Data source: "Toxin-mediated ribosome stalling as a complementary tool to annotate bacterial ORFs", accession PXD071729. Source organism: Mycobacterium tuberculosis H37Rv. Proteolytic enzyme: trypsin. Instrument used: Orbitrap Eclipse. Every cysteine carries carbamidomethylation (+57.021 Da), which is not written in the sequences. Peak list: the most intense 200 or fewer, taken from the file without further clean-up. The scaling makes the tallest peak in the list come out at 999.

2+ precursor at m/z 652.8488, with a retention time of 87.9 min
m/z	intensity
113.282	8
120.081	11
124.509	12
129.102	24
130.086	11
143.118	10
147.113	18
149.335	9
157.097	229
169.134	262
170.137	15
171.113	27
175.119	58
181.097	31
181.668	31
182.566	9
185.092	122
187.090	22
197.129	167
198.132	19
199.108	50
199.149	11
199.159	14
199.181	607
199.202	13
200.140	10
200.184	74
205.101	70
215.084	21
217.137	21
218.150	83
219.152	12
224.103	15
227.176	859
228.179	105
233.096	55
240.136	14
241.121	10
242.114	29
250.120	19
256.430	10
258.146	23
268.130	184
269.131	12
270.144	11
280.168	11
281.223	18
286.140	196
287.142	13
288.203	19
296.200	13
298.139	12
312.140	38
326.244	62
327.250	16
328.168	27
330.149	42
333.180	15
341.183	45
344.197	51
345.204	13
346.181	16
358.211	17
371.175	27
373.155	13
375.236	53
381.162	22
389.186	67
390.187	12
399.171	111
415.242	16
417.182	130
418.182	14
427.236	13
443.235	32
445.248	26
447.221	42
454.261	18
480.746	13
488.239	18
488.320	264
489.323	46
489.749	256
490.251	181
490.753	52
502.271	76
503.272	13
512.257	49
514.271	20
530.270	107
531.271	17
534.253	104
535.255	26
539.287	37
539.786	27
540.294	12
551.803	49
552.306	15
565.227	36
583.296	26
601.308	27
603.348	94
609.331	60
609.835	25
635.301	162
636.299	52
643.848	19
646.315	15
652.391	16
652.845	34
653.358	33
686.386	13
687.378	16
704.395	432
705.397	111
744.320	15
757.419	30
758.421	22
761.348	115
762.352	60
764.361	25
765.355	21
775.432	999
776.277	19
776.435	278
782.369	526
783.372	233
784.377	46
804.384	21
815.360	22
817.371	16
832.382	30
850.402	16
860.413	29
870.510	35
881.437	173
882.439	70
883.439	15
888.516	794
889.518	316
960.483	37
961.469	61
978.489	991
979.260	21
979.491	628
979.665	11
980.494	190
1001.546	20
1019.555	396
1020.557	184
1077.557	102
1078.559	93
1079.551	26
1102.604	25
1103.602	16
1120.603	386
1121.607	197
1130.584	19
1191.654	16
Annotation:
157.097	a2
171.113	internal PT-CO
175.119	y1
181.097	internal PT-H2O
185.092	b2
199.108	internal PT
205.101	internal TM-CO
215.084	internal TM-H2O
233.096	internal TM
258.146	a3
268.130	b3-H2O
269.131	b3-H2O iso1
286.140	b3
287.142	b3 iso1
288.203	y2
312.140	internal PTM-H2O
328.168	internal TML-H2O
330.149	internal PTM
346.181	internal TML
358.211	y3-NH3
375.236	y3
389.186	a4
390.187	a4 iso1
399.171	b4-H2O
417.182	b4
418.182	b4 iso1
443.235	internal PTML
488.320	y4
489.323	y4 iso1
502.271	a5
503.272	a5 iso1
512.257	b5-H2O
514.271	internal PTMLA
530.270	b5
531.271	b5 iso1
551.803	y10-H2O++
552.306	y10-H2O++ iso1
583.296	b6-H2O
601.308	b6
603.348	y5
609.331	y11++
609.835	y11++ iso1
643.848	precursor-H2O++
652.845	precursor++
686.386	y6-H2O
704.395	y6
705.397	y6 iso1
757.419	y7-H2O
758.421	y7-H2O iso1
775.432	y7
776.435	y7 iso1
817.371	b8
870.510	y8-H2O
888.516	y8
889.518	y8 iso1
1001.546	y9-H2O
1019.555	y9
1020.557	y9 iso1
1102.604	y10-H2O
1103.602	y10-H2O iso1
1120.603	y10
1121.607	y10 iso1
1130.584	b11
Peptide: SPTMLATDLSLR - near certain
Modified residues: none
Calculated monoisotopic mass: 1303.6806 Da
Cleavages seen: 11 of 11
Protein: Catalase-peroxidase (katG, P9WIE5)
Residues: 374-385
Stretches of unproven order: none
Likely also present: ILVPVFTSNDAK [z=2] - y1 147.113, y2 218.150, b2 227.176, b3 326.244, y3 333.180, y4 447.221, y5 534.253, y6 635.301, y7 782.369, y8 881.437, y9 978.489, y10 1077.557